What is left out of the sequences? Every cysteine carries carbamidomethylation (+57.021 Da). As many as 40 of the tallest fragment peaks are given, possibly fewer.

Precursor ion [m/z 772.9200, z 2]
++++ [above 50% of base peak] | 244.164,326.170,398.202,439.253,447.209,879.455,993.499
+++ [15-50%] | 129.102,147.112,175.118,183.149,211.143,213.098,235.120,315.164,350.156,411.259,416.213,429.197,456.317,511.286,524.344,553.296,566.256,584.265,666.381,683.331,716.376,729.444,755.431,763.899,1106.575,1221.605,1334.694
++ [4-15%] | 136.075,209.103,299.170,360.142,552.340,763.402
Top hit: LPLDINPVVHPHGH
Confidence: 0.99
PTMs: none; Chemical formula: C71H109N21O18; Monoisotopic mass: 1543.8259 Da; Precursor error: -0.3 ppm; Bond coverage: 11 of 13; Measured neutral mass: 1543.825 Da
What each peak is:
  213.098 y2
  350.156 y3
  447.209 y4
  584.265 y5
  683.331 y6
  879.455 y8
  993.499 y9
  1106.575 y10
  1221.605 y11
  1334.694 y12
  716.376 y13^2+
  211.143 b2
  439.253 b4
  552.340 b5
  666.381 b6
  429.197 y4-18
  183.149 a2
  411.259 a4
  524.344 a5
  235.120 int. HP
  326.170 int. PLD
  553.296 int. PLDIN

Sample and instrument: The specimen is from Homo sapiens. Sample details: run type: fraction series; strain: HEK293; material: cells; dose: 1 mg peptide; fraction: 04. The method of fragmentation was HCD.